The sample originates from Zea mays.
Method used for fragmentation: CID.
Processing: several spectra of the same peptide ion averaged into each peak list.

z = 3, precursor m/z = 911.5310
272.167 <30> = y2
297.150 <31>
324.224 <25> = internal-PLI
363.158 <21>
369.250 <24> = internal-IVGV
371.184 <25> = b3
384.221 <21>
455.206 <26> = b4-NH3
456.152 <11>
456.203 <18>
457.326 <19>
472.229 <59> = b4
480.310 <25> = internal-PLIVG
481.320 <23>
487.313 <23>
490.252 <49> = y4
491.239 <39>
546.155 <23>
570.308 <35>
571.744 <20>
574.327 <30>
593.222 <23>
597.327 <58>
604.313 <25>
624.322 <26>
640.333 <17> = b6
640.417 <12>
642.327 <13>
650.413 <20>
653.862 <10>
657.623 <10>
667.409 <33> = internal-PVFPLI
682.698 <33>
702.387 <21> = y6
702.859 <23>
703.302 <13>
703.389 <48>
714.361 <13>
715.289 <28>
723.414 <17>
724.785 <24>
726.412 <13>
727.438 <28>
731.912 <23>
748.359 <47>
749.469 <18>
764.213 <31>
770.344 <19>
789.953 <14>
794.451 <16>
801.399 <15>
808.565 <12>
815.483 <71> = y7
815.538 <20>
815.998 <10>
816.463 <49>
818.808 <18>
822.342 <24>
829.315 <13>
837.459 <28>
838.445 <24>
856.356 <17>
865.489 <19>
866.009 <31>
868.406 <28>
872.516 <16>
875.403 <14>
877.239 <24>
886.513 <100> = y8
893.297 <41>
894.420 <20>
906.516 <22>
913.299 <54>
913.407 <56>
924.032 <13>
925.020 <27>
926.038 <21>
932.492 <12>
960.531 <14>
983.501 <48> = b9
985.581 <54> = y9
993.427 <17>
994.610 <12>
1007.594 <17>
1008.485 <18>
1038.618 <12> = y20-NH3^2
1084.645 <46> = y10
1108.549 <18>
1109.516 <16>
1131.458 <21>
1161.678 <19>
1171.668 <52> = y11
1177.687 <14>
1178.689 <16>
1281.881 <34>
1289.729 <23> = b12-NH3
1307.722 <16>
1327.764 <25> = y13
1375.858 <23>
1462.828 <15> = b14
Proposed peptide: QELTPAPVFPLIVGVSVVALVISMPR (99%)
Bond coverage: 14 of 25
Order not shown by the fragments: Q1-L3, P5-A6, P7-F9, P10-V13, V21-I22, S23-M24, P25-R26